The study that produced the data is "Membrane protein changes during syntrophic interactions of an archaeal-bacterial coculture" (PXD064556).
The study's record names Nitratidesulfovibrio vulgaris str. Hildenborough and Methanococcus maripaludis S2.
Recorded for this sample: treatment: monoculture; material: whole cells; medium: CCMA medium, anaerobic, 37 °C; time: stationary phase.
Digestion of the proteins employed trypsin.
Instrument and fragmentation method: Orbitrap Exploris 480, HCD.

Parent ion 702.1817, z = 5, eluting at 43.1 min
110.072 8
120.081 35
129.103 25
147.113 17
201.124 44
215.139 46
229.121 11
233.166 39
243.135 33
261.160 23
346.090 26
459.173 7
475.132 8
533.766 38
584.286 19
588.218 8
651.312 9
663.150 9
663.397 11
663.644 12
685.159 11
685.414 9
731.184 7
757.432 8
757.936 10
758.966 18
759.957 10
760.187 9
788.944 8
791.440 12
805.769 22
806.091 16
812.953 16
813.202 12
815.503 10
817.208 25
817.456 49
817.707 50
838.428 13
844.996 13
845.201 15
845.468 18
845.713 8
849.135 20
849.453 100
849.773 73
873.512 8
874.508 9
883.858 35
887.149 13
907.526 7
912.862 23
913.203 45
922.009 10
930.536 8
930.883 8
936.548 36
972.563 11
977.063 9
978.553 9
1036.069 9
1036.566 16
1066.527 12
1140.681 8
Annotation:
m/z 201.124: a2+
m/z 533.766: y11++
m/z 584.286: y12++
m/z 1036.566: b19++ isotope
m/z 838.428: y9+
m/z 1066.527: y11+
m/z 229.121: b2+
m/z 922.009: b17++
m/z 1036.069: b19++
m/z 978.553: b18++
m/z 110.072: imm. H
Matches: {"DIGMLELAEKAGIKYPLIDVAVTPMGNGAGHAVR": "60%"}